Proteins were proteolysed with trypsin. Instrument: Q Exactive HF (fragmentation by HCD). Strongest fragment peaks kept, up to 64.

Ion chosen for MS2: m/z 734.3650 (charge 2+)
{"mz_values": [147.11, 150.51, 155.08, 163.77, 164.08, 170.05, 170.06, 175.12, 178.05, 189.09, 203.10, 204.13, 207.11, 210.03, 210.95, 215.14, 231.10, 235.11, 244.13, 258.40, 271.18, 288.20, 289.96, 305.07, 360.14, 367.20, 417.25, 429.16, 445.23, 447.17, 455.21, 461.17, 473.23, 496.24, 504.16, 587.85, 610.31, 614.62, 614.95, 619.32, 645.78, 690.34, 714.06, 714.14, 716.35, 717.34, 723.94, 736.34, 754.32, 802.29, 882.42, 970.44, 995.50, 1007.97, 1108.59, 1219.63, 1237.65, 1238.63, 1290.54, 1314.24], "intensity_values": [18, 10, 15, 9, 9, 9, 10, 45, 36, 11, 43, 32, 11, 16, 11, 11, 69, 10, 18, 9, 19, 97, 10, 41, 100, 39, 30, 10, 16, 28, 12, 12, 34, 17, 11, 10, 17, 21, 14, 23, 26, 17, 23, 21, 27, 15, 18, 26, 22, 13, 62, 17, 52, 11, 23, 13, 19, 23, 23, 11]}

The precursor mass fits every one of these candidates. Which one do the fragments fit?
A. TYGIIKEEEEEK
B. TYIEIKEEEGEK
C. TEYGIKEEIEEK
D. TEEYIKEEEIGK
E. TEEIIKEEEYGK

Choose E, TEEIIKEEEYGK. b and y ions matched: 1 for A, 1 for B, 4 for C, 7 for D and 12 for E.

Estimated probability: 0.99
Peak identities: 147.11 -> y1; 204.13 -> y2; 367.20 -> y3; 496.24 -> y4; 754.32 -> y6; 882.42 -> y7; 995.50 -> y8; 1108.59 -> y9; 619.32 -> y10++; 231.10 -> b2; 360.14 -> b3; 473.23 -> b4; 1219.63 -> y10-H2O; 610.31 -> y10-H2O++; 455.21 -> b4-H2O; 203.10 -> a2; 445.23 -> a4